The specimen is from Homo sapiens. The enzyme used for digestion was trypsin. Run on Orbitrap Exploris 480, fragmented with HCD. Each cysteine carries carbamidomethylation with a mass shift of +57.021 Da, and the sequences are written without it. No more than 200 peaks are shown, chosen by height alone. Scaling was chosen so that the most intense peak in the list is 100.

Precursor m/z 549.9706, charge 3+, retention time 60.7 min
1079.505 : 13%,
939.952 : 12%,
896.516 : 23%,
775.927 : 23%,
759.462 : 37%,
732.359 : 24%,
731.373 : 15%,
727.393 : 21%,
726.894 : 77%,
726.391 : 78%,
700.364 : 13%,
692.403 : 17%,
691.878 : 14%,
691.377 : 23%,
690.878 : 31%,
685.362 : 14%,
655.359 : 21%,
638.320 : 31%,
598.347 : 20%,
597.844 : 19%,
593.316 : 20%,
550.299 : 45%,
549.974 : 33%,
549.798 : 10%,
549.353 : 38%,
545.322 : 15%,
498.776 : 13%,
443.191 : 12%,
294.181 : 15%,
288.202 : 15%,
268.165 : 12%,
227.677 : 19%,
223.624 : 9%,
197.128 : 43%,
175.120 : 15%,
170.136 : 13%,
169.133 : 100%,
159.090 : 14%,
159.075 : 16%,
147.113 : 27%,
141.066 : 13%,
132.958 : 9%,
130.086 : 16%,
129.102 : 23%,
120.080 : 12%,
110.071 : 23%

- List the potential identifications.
  1) PVAADGQLHTLGDLLK (0.99)

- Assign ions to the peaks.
  110.071 -> H immonium; 129.102 -> y1-H2O; 130.086 -> y1-NH3; 147.113 -> y1; 169.133 -> a2; 170.136 -> a2 isotope; 197.128 -> b2; 268.165 -> b3; 545.322 -> y5; 549.974 -> parent+++; 597.844 -> y11++; 598.347 -> y11++ isotope; 638.320 -> b13++; 655.359 -> y12++; 690.878 -> y13++; 691.377 -> y13++ isotope; 691.878 -> y13++ 2nd isotope; 726.391 -> y14++; 726.894 -> y14++ isotope; 727.393 -> y14++ 2nd isotope; 759.462 -> y7; 775.927 -> y15++; 896.516 -> y8

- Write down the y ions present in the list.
  y1, y5, y7, y8, y11, y12, y13, y14 and y15.

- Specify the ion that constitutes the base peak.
  The identity of the m/z 169.133 peak is a2: the first 2 residues (PV), charge 1+, minus CO.